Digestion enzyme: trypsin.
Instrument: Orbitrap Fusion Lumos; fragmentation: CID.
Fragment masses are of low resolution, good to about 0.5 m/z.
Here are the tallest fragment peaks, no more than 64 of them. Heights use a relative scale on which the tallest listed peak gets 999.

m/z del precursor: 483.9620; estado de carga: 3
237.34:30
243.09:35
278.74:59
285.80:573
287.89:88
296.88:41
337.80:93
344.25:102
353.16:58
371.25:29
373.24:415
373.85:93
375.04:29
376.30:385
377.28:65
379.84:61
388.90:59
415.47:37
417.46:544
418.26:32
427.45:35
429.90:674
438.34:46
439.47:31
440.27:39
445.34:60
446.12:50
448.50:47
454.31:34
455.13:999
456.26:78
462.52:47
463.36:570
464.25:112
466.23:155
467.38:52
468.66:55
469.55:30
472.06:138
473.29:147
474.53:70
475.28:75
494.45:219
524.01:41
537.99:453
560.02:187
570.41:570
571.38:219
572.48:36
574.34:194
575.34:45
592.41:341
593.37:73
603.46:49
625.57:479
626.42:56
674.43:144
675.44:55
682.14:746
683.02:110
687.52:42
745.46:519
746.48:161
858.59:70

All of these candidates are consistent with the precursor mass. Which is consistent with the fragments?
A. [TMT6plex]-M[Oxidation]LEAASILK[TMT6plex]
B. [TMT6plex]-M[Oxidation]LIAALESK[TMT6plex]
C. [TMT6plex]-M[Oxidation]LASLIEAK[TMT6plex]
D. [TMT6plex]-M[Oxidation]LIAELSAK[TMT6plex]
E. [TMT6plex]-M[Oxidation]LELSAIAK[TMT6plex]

B, sequence [TMT6plex]-M[Oxidation]LIAALESK[TMT6plex]. Matched b and y ion counts: 2 for A, 10 for B, 3 for C, 5 for D and 3 for E.

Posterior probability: 99%
Annotated peaks: 429.90 is b6^2; 463.36 is y2; 745.46 is b5; 537.99 is b8^2; 373.24 is b5^2; 376.30 is y1; 592.41 is y3; 494.45 is b7^2; 574.34 is y3-H2O; 746.48 is b5 iso1; 473.29 is b2-NH3; 674.43 is b4; 464.25 is y2 iso1; 344.25 is y4-H2O^2; 337.80 is b4^2; 593.37 is y3 iso1; 858.59 is b6; 445.34 is y2-H2O; 388.90 is y5^2; 675.44 is b4 iso1; 603.46 is b3